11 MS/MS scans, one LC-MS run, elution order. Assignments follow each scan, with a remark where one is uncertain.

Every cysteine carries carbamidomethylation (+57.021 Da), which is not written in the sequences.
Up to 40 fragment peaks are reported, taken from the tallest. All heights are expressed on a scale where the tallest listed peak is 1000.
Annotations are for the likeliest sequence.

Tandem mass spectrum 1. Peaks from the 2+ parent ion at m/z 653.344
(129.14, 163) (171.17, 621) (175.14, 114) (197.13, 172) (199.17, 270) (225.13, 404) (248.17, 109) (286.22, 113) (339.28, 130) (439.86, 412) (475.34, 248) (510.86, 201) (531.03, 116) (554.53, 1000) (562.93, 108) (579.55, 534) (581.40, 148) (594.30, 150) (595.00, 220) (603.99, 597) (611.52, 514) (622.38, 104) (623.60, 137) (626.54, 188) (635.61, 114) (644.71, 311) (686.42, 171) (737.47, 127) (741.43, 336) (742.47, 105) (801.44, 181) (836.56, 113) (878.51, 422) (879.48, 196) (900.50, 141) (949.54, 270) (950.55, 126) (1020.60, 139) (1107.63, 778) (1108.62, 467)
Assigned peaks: -
Best hit: no confident match

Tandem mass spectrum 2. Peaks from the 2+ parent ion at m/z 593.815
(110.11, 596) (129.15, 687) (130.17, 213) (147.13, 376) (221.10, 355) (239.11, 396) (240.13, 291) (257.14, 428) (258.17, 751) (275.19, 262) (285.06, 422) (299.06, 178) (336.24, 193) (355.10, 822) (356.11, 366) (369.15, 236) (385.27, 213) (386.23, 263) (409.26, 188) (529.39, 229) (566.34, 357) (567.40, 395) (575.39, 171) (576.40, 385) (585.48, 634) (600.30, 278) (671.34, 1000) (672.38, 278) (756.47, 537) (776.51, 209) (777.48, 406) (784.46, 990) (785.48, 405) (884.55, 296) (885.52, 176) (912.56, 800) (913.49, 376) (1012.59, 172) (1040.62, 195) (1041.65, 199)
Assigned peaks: -
Best hit: unassigned

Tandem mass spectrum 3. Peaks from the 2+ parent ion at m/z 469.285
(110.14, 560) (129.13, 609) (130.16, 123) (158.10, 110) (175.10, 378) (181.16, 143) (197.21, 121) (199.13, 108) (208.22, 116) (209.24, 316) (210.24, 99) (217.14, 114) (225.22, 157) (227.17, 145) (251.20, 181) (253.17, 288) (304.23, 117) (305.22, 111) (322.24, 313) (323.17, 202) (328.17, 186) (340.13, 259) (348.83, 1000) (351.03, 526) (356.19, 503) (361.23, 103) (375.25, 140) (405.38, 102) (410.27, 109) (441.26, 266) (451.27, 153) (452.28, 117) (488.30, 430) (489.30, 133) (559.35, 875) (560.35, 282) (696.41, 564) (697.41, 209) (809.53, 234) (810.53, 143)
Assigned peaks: y1 +R = 175.10; y2 +E = 304.23; y3 +A = 375.25; y4 +L = 488.30; y5 +A = 559.35; y6 +H = 696.41; y6^2 = 348.83; y7 +L = 809.53; y7^2 = 405.38; y1-17 = 158.10; b2-17 = 225.22; b3-18 = 361.23; Imm-H = 110.14; y4 iso1 = 489.30; y5 iso1 = 560.35; y6 iso1 = 697.41; y7 iso1 = 810.53
Best hit: KLHALAER [99%]
Chemical formula: C41H72N14O11; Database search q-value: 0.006; Source protein: Dynein heavy chain, putative (Tb03.27F10.490, Q57WX6); Species: Trypanosoma brucei

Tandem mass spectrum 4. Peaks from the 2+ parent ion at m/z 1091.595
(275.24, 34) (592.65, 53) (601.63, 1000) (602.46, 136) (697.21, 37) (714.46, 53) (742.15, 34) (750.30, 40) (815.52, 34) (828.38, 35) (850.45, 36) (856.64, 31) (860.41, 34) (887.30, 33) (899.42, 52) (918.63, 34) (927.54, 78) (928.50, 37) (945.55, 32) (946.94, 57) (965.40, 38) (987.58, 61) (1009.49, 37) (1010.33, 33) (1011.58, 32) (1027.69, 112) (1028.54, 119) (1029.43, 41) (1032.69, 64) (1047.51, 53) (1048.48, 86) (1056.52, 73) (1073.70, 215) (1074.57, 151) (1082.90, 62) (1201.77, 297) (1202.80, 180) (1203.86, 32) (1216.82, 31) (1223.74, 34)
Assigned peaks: -
Best hit: no confident match

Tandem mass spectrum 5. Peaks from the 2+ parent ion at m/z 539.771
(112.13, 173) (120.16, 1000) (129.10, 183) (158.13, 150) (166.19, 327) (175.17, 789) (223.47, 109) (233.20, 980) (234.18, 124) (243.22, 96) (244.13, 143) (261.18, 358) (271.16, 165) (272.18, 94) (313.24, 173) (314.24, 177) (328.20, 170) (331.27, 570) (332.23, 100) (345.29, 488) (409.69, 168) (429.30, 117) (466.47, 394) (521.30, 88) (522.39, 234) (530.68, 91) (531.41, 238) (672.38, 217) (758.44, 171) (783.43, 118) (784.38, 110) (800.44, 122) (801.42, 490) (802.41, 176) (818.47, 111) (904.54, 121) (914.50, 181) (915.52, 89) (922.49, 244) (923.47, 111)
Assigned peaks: -
Best hit: unassigned

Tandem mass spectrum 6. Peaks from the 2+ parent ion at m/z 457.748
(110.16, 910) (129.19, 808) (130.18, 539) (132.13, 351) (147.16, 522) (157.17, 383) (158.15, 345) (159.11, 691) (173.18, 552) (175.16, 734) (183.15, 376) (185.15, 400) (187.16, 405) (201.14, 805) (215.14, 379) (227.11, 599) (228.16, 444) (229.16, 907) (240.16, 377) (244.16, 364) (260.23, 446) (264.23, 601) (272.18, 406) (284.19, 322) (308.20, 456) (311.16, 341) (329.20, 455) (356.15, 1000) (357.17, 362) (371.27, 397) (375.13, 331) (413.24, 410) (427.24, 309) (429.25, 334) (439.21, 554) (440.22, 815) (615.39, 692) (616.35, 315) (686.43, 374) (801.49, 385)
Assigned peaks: y1 +K = 147.16; y2 +L = 260.23; y5 +PEE = 615.39; y5^2 = 308.20; y6 +A = 686.43; y7 +D = 801.49; b2 +ID = 229.16; y1-18 = 129.19; a2 = 201.14; a3 = 272.18; y5 iso1 = 616.35
Best hit: IDAPEELK [90%]
Chemical formula: C40H67N9O15; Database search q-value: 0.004; Source protein: Dynein heavy chain, putative (Tb11.02.0760, Q386I6); Species: Trypanosoma brucei

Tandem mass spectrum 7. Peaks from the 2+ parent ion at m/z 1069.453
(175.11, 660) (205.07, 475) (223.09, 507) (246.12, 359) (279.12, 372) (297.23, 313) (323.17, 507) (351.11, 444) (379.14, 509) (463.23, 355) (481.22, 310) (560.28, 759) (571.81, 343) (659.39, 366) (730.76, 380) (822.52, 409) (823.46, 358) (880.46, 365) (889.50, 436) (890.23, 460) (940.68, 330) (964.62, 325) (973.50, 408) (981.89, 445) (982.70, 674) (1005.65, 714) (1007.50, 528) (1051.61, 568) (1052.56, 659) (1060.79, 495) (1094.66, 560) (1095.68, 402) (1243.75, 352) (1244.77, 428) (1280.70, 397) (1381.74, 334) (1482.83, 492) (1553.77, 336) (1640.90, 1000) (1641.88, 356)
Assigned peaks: -
Best hit: no confident match

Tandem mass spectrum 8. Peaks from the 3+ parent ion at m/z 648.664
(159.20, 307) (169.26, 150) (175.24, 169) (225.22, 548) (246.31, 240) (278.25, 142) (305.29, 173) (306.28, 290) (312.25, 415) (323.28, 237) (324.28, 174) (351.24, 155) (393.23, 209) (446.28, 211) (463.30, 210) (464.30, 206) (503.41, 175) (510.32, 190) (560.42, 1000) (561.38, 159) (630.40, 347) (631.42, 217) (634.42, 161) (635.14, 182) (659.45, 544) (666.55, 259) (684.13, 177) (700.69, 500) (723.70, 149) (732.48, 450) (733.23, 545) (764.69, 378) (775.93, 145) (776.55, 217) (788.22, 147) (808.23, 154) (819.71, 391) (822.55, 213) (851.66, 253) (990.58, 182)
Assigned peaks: -
Best hit: no reliable match

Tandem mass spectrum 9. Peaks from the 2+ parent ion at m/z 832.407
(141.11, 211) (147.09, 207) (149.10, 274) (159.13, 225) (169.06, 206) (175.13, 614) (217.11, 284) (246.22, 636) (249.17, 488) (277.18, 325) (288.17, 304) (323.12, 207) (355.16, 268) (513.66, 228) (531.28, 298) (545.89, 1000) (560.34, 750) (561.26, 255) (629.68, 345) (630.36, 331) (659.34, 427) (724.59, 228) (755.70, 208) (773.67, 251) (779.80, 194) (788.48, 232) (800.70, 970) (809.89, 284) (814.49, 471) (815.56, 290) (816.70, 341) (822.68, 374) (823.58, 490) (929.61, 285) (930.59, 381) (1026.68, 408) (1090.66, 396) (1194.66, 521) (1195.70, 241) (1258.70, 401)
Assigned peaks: y1 +R = 175.13; y4 +LQD = 531.28; y5 +V = 630.36; y9 = 1090.66; y9^2 = 545.89; y11 +PA = 1258.70; y11^2 = 629.68; b2 +IY = 277.18; a2 = 249.17; precursor-18^2 = 823.58
Best hit: IYEPAPSM(+15.99)EVLQDR [90%]
Chemical formula: C72H114N18O25S; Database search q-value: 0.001; Source protein: Dynein heavy chain, putative (Tb03.27F10.490, Q57WX6); Species: Trypanosoma brucei

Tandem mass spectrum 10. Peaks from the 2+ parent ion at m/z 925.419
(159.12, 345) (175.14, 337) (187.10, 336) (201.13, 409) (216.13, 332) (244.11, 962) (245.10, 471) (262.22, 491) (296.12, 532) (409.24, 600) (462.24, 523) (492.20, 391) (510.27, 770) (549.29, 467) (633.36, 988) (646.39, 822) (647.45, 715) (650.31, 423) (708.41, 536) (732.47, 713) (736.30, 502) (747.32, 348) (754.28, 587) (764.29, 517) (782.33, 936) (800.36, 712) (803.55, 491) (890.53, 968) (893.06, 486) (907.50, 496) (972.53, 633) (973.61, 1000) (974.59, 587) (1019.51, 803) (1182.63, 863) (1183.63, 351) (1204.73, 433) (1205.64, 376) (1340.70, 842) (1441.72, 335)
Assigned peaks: -
Best hit: none found

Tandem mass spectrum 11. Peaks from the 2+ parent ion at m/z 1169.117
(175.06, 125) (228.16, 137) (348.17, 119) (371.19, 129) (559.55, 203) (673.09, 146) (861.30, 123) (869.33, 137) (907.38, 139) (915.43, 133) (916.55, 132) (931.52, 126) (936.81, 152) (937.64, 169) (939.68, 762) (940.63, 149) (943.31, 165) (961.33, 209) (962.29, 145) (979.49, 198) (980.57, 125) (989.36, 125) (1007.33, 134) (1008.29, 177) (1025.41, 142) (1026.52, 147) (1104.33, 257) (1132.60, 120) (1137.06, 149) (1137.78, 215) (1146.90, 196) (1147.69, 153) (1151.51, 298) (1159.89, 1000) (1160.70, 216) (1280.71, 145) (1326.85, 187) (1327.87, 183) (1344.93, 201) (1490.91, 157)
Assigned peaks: -
Best hit: none found

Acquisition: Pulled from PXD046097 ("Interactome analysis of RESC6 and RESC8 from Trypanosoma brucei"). Species sampled: Trypanosoma brucei. Biotin labelling (100 µM, 20 min), mitochondrial isolation, streptavidin bead pulldown, SDS-aided on-bead precipitation and trypsin digestion; nano-LC on a 65 cm CSH C18 column, Orbitrap Fusion Lumos, DDA with HCD and ion trap MS2. Sample details: strain: procyclic form 29-13; material: mitochondrial extract; extract: streptavidin pulldown of biotinylated proteins; genotype: RESC8-TurboID, RESC14 RNAi. Proteins were digested with trypsin. Acquired on Orbitrap Fusion Lumos with HCD. Fragment m/z values are accurate only to about 0.5.